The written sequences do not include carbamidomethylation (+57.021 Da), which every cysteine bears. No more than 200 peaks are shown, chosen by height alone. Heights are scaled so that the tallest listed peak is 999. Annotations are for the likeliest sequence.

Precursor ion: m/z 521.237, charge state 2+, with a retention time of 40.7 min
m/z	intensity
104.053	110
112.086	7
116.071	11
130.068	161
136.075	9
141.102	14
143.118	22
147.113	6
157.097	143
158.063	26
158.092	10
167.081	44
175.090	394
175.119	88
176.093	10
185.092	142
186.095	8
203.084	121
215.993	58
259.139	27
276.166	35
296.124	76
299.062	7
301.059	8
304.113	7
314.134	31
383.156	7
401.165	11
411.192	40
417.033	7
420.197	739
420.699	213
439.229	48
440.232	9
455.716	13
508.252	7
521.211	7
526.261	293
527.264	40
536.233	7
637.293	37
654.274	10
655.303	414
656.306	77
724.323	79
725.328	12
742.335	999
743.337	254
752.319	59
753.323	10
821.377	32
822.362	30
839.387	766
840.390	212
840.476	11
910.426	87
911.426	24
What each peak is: y1+ +R 175.119, y2+ +T 276.166, y3+ +Y 439.229, y4+ +S 526.261, y5+ +E 655.303, y6+ +S 742.335, y7+ +P 839.387, y7++ 420.197, y8+ +A 910.426, y8++ 455.716, b2+ +MA 203.084, y1-NH3+ 158.092, y2-NH3+ 259.139, y4-H2O+ 508.252, y5-H2O+ 637.293, y6-H2O+ 724.323, y7-H2O+ 821.377, y7-NH3+ 822.362, y7-H2O++ 411.192, a2+ 175.090, int. PS-CO 157.097, int. PS-H2O 167.081, int. PS 185.092, int. PSE-H2O 296.124, int. SES 304.113, int. PSE 314.134, int. PSES 401.165, imm(M) 104.053, imm(R-NH3) 112.086, imm(Y) 136.075, a2+ 13C 176.093, int. PS 13C 186.095, y7++ 13C 420.699, y3+ 13C 440.232, y4+ 13C 527.264, y5+ 13C 656.306, y6-H2O+ 13C 725.328, y6+ 13C 743.337, y7+ 13C 840.390, y8+ 13C 911.426
Sequence: MAPSESYTR
Posterior probability: 99%
PTMs: none
Formula: C43H68N12O16S
Theoretical neutral mass: 1040.4597 Da
Share of listed intensity explained: 93%
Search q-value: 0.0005
Neutral mass: 1040.459 Da
Residues the ladder does not order: none

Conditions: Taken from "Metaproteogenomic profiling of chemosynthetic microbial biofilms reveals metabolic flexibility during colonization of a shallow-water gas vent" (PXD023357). Sample details: organism: microbial mat metagenome (Epsilon- and Gammaproteobacteria); material: filamentous microbial biofilm; setting: shallow-water marine gas vent, about 3 m depth; extract: total protein, Laemmli buffer and urea, in-gel trypsin digest; method: label-free nanoLC-MS/MS, C18, Q Exactive HF, data-dependent acquisition. Enzyme used for proteolysis: trypsin.